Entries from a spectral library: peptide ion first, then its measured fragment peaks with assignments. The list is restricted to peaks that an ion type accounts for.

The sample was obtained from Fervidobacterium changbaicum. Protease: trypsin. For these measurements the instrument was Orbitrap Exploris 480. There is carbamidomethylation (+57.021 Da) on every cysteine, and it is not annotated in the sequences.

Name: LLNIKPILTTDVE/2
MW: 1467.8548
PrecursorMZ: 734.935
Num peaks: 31
130.050 10 y1-H2O+
148.060 51 y1+
183.149 19 int(PI-CO)
187.107 25 int(DV-CO)
199.180 100 a2+
200.139 15 int(LN-CO)
211.145 13 int(PI)
215.102 17 int(DV)
215.139 8 int(LT)
217.081 18 int(TD)
227.175 62 b2+
228.136 16 int(LN)
229.117 17 y2-H2O+
247.129 53 y2+
300.118 16 int(TTD-H2O)
316.150 9 int(TDV)
318.130 28 int(TTD)
324.229 7 int(PIL)
341.218 81 b3+
425.276 9 int(PILT)
426.309 24 a4+
452.321 15 int(IKPI)
454.303 27 b4+
545.357 7 b10-H2O++
641.349 23 int(PILTTD)
679.450 15 b6+
792.537 35 b7+
905.612 47 b8+
988.653 8 b9-H2O+
1222.733 68 b11+
1242.691 9 y11+
Estimated confidence: confident, 99%

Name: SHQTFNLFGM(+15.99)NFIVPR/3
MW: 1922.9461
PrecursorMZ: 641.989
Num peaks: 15
120.081 100 imm. F
175.119 20 y1+
225.099 17 b2+
255.145 10 y2-NH3+
272.172 37 y2+
371.238 22 y3+
454.206 11 b4+
484.323 29 y4+
601.279 10 b5+
631.401 12 y5+
715.313 23 b6+
745.433 28 y6+
828.406 18 b7+
885.495 19 y8-CH4SO+
949.485 11 y8+
Estimated confidence: confident, 99%